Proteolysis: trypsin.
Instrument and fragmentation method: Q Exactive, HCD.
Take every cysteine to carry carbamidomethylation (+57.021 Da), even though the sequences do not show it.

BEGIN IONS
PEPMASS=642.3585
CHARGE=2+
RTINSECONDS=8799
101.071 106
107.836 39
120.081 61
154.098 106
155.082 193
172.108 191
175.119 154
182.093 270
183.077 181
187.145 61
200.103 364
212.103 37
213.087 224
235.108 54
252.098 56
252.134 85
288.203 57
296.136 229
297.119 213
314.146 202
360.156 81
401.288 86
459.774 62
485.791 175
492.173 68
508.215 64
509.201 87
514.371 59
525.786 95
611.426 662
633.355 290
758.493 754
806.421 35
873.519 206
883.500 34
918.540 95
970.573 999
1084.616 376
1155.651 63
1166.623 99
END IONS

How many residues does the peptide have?
11 residues in total.

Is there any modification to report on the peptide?
No modification to report.

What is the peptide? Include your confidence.
QANPDFPILIR
P(correct): 99%
Could also be: nothing close

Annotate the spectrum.
175.119 (y1); 288.203 (y2); 401.288 (y3); 514.371 (y4); 611.426 (y5); 758.493 (y6); 873.519 (y7); 970.573 (y8); 485.791 (y8 2+); 1084.616 (y9); 1155.651 (y10); 200.103 (b2); 314.146 (b3); 182.093 (b2-H2O); 183.077 (b2-NH3); 296.136 (b3-H2O); 297.119 (b3-NH3); 508.215 (b5-H2O); 509.201 (b5-NH3); 101.071 (a1); 172.108 (a2); 633.355 (p-H2O 2+); 212.103 (int. NP); 213.087 (int. PD); 360.156 (int. PDF); 120.081 (imm(F))

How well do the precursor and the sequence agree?
The deviation from the calculated m/z of 642.3590 is -0.7 ppm.

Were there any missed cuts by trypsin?
Count: 0.

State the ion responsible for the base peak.
At m/z 970.573 the ion is y8, which denotes the last 8 residues (PDFPILIR), charge 1+.

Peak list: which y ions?
y1, y2, y3, y4, y5, y6, y7, y8, y9 and y10.